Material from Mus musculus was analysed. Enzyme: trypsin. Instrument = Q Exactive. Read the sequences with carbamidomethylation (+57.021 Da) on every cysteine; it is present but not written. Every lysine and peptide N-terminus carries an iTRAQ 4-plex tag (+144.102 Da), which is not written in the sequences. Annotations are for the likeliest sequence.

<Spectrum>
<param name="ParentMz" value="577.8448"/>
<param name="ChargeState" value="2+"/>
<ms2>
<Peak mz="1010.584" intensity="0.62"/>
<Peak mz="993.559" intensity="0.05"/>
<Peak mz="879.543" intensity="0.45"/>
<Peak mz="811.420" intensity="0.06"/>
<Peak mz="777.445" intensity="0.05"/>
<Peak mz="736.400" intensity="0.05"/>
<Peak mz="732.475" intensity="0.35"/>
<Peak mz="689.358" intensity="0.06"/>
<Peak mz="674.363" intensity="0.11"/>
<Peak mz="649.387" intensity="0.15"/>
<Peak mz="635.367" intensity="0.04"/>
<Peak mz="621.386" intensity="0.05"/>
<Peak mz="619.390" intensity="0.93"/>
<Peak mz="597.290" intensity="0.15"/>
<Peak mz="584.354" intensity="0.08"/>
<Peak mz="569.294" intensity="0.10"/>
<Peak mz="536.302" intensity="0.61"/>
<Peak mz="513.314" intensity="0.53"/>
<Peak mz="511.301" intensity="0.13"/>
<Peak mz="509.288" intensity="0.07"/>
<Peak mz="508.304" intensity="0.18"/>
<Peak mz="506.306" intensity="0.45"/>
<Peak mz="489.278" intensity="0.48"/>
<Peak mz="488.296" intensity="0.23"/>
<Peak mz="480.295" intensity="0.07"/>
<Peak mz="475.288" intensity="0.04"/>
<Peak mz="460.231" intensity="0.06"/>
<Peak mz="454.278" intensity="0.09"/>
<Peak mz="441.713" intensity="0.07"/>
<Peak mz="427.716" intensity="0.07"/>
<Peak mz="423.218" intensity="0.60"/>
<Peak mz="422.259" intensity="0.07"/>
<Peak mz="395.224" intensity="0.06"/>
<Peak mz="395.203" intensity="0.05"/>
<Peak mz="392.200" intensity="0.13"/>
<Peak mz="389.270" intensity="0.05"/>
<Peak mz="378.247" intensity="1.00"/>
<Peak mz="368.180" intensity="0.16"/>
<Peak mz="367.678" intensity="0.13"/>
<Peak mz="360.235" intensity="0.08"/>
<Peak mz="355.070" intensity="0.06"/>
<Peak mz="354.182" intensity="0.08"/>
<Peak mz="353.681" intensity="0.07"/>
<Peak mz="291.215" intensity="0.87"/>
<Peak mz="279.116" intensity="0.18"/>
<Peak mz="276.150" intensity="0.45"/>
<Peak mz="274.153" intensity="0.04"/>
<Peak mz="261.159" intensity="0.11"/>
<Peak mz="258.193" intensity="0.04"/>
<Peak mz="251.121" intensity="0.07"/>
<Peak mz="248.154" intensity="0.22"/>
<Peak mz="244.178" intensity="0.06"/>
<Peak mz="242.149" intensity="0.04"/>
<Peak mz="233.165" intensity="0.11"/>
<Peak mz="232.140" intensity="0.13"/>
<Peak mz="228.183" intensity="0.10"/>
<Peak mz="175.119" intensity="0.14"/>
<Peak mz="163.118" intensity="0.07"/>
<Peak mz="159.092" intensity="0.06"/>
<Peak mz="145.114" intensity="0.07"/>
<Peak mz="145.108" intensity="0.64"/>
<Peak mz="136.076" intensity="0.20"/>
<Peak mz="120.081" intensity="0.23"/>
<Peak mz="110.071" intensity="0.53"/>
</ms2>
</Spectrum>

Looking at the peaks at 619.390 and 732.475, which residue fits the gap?
The match is leucine or isoleucine (L/I): gap 113.085, residue mass 113.084.

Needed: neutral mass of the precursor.
1153.675 Da [(m/z − 1.00728) × 2].

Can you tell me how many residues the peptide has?
It has 7 residues.

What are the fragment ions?
378.247 -> y2 | 619.390 -> y4 | 291.215 -> y1 | 145.108 -> whole tag | 536.302 -> b3 | 423.218 -> b2 | 489.278 -> y3-17 | 879.543 -> y6 | 276.150 -> b1 | 506.306 -> y3 | 732.475 -> y5 | 488.296 -> y3-18 | 120.081 -> F immonium | 248.154 -> a1 | 508.304 -> a3 | 649.387 -> b4 | 261.159 -> FI internal | 233.165 -> FI-28 internal | 360.235 -> y2-18 | 395.224 -> a2 | 777.445 -> b5 | 242.149 -> LQ internal

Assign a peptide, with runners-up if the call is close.
1. MFILQSK | 0.99